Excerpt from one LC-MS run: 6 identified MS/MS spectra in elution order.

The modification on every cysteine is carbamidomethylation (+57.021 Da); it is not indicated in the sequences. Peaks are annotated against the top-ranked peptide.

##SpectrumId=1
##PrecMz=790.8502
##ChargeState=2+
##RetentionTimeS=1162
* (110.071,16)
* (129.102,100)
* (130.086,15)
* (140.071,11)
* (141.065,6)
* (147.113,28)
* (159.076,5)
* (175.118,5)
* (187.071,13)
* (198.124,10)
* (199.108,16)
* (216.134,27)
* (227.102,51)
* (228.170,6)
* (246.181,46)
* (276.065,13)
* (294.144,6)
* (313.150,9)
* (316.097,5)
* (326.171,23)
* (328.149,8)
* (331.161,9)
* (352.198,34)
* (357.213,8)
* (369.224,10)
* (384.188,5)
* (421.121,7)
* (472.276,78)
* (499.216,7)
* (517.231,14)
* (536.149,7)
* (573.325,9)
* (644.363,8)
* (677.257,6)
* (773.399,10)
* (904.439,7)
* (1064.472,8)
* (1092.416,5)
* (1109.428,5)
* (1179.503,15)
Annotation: 129.102 y1-H2O | 472.276 y4 | 227.102 internal PE | 246.181 y2 | 147.113 y1 | 216.134 internal SK | 326.171 internal PEV | 199.108 internal TP | 1179.503 y10 | 130.086 y1-NH3 | 517.231 b5 | 187.071 b2 | 276.065 internal DC | 198.124 internal SK-H2O | 773.399 y7 | 331.161 internal DSK | 573.325 y5 | 313.150 internal DSK-H2O | 357.213 y3-H2O | 328.149 internal TPE | 644.363 y6 | 1064.472 y9 | 421.121 internal CME | 536.149 internal DCME | 499.216 b5-H2O | 904.439 y8 | 228.170 y2-H2O | 677.257 b6 | 384.188 b4-H2O | 1109.428 b10 | 159.076 a2
Candidate sequences:
1) ADSKDCMEATPEVK (99%)
Chemical formula: C63H105N17O26S2
Measured neutral mass: 1579.686 Da

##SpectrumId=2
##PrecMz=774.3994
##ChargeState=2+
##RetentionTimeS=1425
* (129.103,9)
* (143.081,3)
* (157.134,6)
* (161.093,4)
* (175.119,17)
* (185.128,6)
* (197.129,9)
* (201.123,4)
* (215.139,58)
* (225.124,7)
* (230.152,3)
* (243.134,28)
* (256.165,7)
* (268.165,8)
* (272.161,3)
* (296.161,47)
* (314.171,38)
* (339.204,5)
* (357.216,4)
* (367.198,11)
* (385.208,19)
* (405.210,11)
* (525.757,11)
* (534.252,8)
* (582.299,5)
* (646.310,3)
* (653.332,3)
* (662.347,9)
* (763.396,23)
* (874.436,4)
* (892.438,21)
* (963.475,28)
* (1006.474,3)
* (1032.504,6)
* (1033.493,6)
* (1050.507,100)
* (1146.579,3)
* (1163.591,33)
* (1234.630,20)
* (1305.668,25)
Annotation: 1050.507 y9 | 215.139 a2 | 296.161 b3-H2O | 314.171 b3 | 1163.591 y10 | 243.134 b2 | 963.475 y8 | 1305.668 y12 | 763.396 y6 | 892.438 y7 | 1234.630 y11 | 385.208 b4 | 175.119 y1 | 367.198 b4-H2O | 525.757 y9(2+) | 405.210 y3 | 662.347 y5 | 534.252 y4 | 256.165 internal IAA | 225.124 b2-H2O | 1032.504 y9-H2O | 157.134 internal IA-CO | 185.128 internal IA | 582.299 y10(2+) | 357.216 a4 | 201.123 internal IS | 272.161 internal AIS | 230.152 internal TK | 653.332 y12(2+) | 143.081 internal AA
Candidate sequences:
1) EIAAISAETKETER (99%)
Chemical formula: C64H110N18O26
Measured neutral mass: 1546.784 Da

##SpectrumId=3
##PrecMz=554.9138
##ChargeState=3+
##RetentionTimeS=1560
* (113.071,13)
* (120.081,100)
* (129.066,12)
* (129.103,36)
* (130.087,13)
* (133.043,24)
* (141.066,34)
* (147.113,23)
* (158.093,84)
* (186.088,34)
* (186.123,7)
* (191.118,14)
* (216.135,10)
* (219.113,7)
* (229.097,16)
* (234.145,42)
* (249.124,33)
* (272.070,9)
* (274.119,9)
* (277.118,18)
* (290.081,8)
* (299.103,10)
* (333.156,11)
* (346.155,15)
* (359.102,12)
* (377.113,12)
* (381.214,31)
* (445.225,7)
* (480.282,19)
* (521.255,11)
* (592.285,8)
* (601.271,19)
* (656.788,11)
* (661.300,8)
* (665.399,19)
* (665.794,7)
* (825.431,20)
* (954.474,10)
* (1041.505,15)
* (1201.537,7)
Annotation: 120.081 imm(F) | 158.093 a2 | 234.145 y2 | 129.103 y1-H2O | 186.088 b2 | 249.124 internal FE-CO | 381.214 y3 | 133.043 imm(C(cam)) | 147.113 y1 | 825.431 y7 | 480.282 y4 | 601.271 y10(2+) | 665.399 y6 | 277.118 internal FE | 1041.505 y9 | 346.155 internal CGK | 191.118 internal AF-CO | 130.087 y1-NH3 | 359.102 internal ECS-H2O | 377.113 internal ECS | 333.156 b3 | 656.788 y11-H2O(2+) | 521.255 y9(2+) | 216.135 y2-H2O | 954.474 y8 | 272.070 internal EC-H2O | 290.081 internal EC | 1201.537 y10 | 445.225 internal CGKV | 186.123 internal GK | 665.794 y11(2+) | 219.113 internal AF
Candidate sequences:
1) NAFECSECGKVFSK (99%)
Chemical formula: C70H107N19O24S2
Measured neutral mass: 1661.720 Da

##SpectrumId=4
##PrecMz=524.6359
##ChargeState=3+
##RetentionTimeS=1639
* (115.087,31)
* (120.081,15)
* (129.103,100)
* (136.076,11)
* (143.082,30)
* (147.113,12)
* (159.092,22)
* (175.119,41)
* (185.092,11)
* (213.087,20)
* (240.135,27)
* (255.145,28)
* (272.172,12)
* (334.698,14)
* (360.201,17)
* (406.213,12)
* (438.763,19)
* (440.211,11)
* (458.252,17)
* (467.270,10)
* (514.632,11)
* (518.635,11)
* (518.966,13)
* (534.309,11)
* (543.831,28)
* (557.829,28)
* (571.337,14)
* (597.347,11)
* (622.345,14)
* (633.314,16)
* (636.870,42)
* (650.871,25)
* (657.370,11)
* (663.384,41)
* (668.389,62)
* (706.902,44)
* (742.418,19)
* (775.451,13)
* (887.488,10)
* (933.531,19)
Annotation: 668.389 y5 | 706.902 y12-NH3(2+) | 663.384 y11-NH3(2+) | 175.119 y1 | 115.087 a2 | 143.082 b2 | 255.145 y2-NH3 | 557.829 b11(2+) | 650.871 b12(2+) | 159.092 imm(W) | 742.418 y13-NH3(2+) | 933.531 y8 | 458.252 y3 | 360.201 b7-NH3(2+) | 571.337 y4 | 334.698 y5(2+) | 622.345 b6-NH3 | 518.966 parent-NH3(3+) | 272.172 y2 | 518.635 parent-H2O(3+) | 185.092 internal SP | 887.488 b9-NH3 | 467.270 y8(2+)
Candidate sequences:
1) AASPRRPPAPLWPR (99%)
Chemical formula: C72H114N24O16
Measured neutral mass: 1570.886 Da

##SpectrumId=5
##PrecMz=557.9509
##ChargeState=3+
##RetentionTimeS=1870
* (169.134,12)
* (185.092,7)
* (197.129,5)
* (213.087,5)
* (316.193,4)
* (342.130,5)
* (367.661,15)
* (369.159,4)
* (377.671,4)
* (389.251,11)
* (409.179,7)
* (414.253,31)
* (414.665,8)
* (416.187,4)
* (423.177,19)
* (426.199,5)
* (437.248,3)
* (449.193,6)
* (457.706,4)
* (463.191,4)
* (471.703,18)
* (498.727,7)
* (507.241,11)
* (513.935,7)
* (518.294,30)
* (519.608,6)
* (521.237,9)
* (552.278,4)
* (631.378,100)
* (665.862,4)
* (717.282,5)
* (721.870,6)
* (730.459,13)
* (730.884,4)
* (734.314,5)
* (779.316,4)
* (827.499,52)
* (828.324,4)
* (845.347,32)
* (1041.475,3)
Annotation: 631.378 y5 | 827.499 y7 | 845.347 b7 | 414.253 y7(2+) | 518.294 y4 | 423.177 b7(2+) | 471.703 b8(2+) | 169.134 internal PV-CO | 389.251 y3 | 521.237 b9(2+) | 414.665 b7-NH3(2+) | 185.092 a2 | 519.608 y13(3+) | 721.870 y12-NH3(2+) | 197.129 internal PV | 213.087 b2 | 342.130 b3 | 717.282 b6 | 552.278 parent-NH3(3+) | 316.193 y5(2+) | 665.862 y11(2+) | 463.191 b8-NH3(2+) | 828.324 b7-NH3 | 1041.475 b9
Candidate sequences:
1) DPEKSCQPVLETLR (99%)
Chemical formula: C70H118N20O25S
Measured neutral mass: 1670.831 Da

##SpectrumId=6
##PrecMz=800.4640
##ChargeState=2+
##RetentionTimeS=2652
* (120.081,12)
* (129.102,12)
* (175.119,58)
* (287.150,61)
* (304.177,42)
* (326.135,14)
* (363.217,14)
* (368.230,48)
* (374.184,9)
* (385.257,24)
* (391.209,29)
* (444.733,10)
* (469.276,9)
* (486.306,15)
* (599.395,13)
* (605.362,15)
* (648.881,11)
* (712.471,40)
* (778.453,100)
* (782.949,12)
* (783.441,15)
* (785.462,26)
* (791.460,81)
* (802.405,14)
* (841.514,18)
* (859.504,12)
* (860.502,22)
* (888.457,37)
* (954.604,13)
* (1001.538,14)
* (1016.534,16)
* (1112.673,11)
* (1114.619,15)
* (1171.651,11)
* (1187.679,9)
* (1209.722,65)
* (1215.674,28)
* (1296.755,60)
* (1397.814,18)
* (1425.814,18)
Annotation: 791.460 parent-H2O(2+) | 1209.722 y11 | 287.150 b2-NH3 | 1296.755 y12 | 175.119 y1 | 368.230 y3-NH3 | 304.177 b2 | 712.471 y6 | 888.457 b8 | 391.209 b3 | 1215.674 b11 | 385.257 y3 | 1397.814 a13 | 841.514 y7 | 1425.814 b13 | 486.306 y4 | 1114.619 b10 | 605.362 y11(2+) | 1001.538 b9 | 363.217 a3 | 599.395 y5 | 954.604 y8 | 120.081 imm(F) | 1112.673 y10 | 648.881 y12(2+) | 444.733 b8(2+) | 469.276 y4-NH3 | 1187.679 a11 | 374.184 b3-NH3
Candidate sequences:
1) FRSPGTLEILTPLR (99%)
Chemical formula: C73H122N20O20
Measured neutral mass: 1598.913 Da

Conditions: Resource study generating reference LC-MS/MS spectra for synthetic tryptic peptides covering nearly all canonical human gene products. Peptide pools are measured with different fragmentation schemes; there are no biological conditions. Conditions of this sample: run type: standard. MS2 fragmentation method: HCD. Source: synthetic peptides.